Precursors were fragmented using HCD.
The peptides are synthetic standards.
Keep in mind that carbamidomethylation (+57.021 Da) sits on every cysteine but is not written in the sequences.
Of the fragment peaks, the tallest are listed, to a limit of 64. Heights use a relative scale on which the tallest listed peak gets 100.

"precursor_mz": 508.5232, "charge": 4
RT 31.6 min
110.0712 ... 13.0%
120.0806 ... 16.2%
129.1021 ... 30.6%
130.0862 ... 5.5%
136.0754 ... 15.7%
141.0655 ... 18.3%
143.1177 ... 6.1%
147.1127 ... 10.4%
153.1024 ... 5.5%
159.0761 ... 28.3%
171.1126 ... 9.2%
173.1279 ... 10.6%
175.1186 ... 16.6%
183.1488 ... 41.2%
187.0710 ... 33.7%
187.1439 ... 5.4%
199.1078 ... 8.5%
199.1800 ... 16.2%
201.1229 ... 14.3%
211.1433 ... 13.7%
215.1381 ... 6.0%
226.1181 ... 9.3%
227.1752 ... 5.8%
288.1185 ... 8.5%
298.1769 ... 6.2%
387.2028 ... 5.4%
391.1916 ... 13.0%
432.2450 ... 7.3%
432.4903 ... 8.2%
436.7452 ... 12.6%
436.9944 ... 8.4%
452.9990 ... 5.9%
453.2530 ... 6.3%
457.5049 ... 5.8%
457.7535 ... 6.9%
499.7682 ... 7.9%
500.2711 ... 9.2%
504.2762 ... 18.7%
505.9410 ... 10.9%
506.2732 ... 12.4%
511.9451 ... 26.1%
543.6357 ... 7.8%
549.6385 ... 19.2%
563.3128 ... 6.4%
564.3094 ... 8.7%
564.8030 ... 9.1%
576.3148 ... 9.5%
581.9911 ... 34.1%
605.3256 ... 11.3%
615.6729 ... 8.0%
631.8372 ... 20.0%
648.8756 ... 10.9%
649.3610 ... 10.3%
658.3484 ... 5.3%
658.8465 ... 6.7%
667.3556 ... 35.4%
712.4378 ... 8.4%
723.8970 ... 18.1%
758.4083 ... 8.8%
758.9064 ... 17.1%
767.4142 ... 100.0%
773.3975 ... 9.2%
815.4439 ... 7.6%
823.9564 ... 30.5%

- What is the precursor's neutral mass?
  2030.064 Da, i.e. (m/z − 1.00728) × 4.

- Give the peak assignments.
  y(1) +R: 175.1186
y(3) +SE: 391.1916
y(4) +L: 504.2762
y(5) +T: 605.3256
y(9)++: 563.3128
y(10)++ +H: 631.8372
y(11)++ +A: 667.3556
y(12)++ +I: 723.8970
y(13)++ +S: 767.4142
y(13)+++: 511.9451
y(14)++ +I: 823.9564
y(14)+++: 549.6385
y(15)+++ +P: 581.9911
y(15)++++: 436.7452
y(16)+++ +T: 615.6729
b(2) +GE: 187.0710
b(3) +T: 288.1185
y(11)-H2O++: 658.3484
y(11)-NH3++: 658.8465
y(13)-H2O++: 758.4083
y(13)-NH3++: 758.9064
y(14)-NH3++: 815.4439
a(2): 159.0761
int(TP-CO): 171.1126
int(IS-CO): 173.1279
int(PI-CO): 183.1488
int(TL-CO): 187.1439
int(TP): 199.1078
int(IS): 201.1229
int(PI): 211.1433
int(TL): 215.1381
int(PIS): 298.1769
immonium H: 110.0712
y(15)++++ iso1: 436.9944

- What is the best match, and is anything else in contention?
  GETPISIAHRLNHTLSER [very strong]